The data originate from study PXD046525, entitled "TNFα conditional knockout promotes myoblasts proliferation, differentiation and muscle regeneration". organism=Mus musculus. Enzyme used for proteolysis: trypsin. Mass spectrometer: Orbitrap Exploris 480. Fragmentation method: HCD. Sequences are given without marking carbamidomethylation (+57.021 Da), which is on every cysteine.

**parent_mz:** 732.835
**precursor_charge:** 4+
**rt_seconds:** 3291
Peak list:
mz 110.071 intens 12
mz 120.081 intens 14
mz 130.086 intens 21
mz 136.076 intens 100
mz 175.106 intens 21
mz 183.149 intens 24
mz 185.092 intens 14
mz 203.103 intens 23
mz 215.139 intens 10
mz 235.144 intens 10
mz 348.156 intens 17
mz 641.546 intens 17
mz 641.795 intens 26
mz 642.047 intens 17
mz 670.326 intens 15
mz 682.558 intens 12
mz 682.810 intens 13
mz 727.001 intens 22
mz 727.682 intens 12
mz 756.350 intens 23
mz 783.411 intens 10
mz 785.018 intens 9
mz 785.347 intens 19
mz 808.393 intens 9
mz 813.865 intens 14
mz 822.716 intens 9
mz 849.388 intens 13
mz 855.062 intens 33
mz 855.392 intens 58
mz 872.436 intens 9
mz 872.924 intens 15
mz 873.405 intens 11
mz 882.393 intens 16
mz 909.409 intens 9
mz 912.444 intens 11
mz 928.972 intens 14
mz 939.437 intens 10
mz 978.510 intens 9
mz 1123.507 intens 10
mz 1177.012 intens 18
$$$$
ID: TTYPIDETMIHN[+0.9840]GPPHSSNFGYSYAK (90%)
Modified residues: deamidation on N12
Theoretical neutral mass: 2927.3072 Da
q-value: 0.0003
From protein: GDP-L-fucose synthase (Gfus, P23591)
Protein positions: 122-147
Species: Mus musculus
Measured neutral mass: 2927.311 Da
Residues whose order the peaks leave open: D6-I10, G13-H16, S17-K26
Annotation:
110.071,imm(H)
120.081,imm(F)
130.086,y1-17
136.076,imm(Y)
175.106,a2
185.092,b2-18
203.103,b2
348.156,b3-18
641.546,y23^4
641.795,y23^4+i
642.047,y23^4+2i
670.326,y6-18
756.350,y14^2
785.018,y21^3
785.347,y21^3+i
813.865,y15^2
822.716,y22^3
855.062,y23^3
855.392,y23^3+i
882.393,y16^2
909.409,y24^3
1123.507,y10
1177.012,y21^2